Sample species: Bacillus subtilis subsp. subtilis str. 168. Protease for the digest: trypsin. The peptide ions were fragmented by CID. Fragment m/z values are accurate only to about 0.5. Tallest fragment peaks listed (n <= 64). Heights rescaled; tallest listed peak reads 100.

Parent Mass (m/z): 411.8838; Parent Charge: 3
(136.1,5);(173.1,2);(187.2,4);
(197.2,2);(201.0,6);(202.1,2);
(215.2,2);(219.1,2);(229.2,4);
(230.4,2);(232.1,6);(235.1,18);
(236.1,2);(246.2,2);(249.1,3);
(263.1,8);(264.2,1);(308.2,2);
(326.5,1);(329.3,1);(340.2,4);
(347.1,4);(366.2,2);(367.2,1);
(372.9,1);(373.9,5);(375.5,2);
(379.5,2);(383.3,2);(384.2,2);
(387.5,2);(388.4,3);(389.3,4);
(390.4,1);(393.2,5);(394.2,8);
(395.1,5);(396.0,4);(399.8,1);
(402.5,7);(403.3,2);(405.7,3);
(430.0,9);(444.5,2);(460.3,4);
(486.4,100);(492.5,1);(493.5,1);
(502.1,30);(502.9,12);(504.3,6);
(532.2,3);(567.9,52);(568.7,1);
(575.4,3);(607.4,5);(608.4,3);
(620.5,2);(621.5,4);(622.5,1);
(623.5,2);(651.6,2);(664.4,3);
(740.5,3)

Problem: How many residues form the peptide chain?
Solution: Number of residues: 10.

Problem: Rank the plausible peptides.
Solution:
1) VYIH(cam)GFLDGR | fairly confident, 90%

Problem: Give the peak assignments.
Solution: 486.4 -> y8++ | 567.9 -> y9++ | 502.1 -> b8++ | 235.1 -> a2 | 430.0 -> y7++ | 263.1 -> b2 | 232.1 -> y2 | 136.1 -> Imm-Y | 607.4 -> y5 | 347.1 -> y3 | 460.3 -> y4 | 664.4 -> y6

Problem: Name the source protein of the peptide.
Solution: 2,3-bisphosphoglycerate-independent phosphoglycerate mutase (gpmI, P39773), residues 144 to 153.

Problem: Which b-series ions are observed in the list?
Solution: b2 and b8.

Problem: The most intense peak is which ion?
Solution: Ion y8++ is the peak at m/z 486.4: the last 8 residues (IHGFLDGR), charge 2+.